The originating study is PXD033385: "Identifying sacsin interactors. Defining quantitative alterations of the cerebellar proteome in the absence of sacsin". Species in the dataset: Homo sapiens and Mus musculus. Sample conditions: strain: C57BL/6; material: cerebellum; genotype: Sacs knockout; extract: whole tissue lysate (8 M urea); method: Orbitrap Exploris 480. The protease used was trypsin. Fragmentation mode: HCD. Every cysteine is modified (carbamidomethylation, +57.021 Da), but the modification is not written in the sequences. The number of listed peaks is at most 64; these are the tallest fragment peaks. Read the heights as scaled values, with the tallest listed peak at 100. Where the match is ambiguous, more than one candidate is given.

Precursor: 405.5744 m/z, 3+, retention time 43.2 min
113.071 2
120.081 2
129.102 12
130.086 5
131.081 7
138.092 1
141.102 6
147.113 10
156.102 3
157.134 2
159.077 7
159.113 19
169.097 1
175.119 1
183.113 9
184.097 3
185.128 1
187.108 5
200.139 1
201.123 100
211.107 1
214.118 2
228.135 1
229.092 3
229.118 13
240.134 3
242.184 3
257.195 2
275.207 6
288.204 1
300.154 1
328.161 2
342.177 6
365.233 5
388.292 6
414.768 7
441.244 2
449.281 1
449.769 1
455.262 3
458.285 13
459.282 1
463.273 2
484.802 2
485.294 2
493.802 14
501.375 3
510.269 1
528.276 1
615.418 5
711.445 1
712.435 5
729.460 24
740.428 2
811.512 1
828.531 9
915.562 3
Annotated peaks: 147.113 = y1; 275.207 = y2; 388.292 = y3; 501.375 = y4; 615.418 = y5; 729.460 = y6; 365.233 = y6++; 828.531 = y7; 414.768 = y7++; 915.562 = y8; 458.285 = y8++; 493.802 = y9++; 229.118 = b2; 300.154 = b3; 129.102 = y1-H2O; 130.086 = y1-NH3; 257.195 = y2-H2O; 712.435 = y6-NH3; 449.281 = y8-H2O++; 449.769 = y8-NH3++; 484.802 = y9-H2O++; 485.294 = y9-NH3++; 211.107 = b2-H2O; 201.123 = a2; 131.081 = int(AS-CO); 157.134 = int(LA-CO); 159.077 = int(AS); 159.113 = int(SV-CO); 169.097 = int(SV-H2O); 185.128 = int(LA); 187.108 = int(SV); 200.139 = int(NL-CO); 214.118 = int(VN); 228.135 = int(NL); 229.092 = int(NN); 242.184 = int(LK); 328.161 = int(VNN); 342.177 = int(NNL); 441.244 = int(VNNL); 455.262 = int(NNLL)
Peptide: DLASVNNLLKK (99%)
Modifications: none; Molecular formula: C53H95N15O17; Share of listed intensity explained: 88%; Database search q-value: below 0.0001